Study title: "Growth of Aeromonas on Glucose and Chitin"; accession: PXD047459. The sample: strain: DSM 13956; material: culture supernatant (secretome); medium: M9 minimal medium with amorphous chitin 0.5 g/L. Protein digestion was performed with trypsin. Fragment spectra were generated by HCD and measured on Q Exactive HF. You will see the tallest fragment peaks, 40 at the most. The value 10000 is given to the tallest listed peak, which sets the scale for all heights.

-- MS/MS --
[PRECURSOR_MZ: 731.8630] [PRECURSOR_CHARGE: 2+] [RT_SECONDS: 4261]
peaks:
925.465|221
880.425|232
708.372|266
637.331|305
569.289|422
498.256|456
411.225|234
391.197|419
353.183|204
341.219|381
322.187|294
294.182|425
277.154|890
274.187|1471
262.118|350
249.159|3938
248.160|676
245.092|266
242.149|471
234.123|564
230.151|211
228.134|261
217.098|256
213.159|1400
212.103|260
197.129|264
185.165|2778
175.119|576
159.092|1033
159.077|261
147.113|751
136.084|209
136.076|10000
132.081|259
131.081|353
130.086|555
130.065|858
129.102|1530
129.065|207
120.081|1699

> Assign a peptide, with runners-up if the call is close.
YLNFNEIASYTK
Confidence: firm
Other possibilities: none found

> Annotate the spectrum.
120.08 [immonium F]; 129.10 [y1-H2O+]; 130.09 [y1-NH3+]; 131.08 [int(AS-CO)]; 136.08 [immonium Y]; 147.11 [y1+]; 159.08 [int(AS)]; 228.13 [int(LN)]; 230.15 [y2-H2O+]; 234.12 [int(NF-CO)]; 248.16 [y2+]; 249.16 [a2+]; 262.12 [int(NF)]; 277.15 [b2+]; 391.20 [b3+]; 411.23 [y3+]; 498.26 [y4+]; 569.29 [y5+]; 925.47 [y8+]

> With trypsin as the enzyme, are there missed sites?
There are none.

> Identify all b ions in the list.
b2 and b3.

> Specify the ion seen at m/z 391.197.
mz=391.197; ion=b3+; description=the first 3 residues (YLN), charge 1+

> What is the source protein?
Aconitate hydratase B (acnB, A0AA42RB57, Aeromonas caviae), residues 843 to 854 (not unique: other genes encoding it, 4).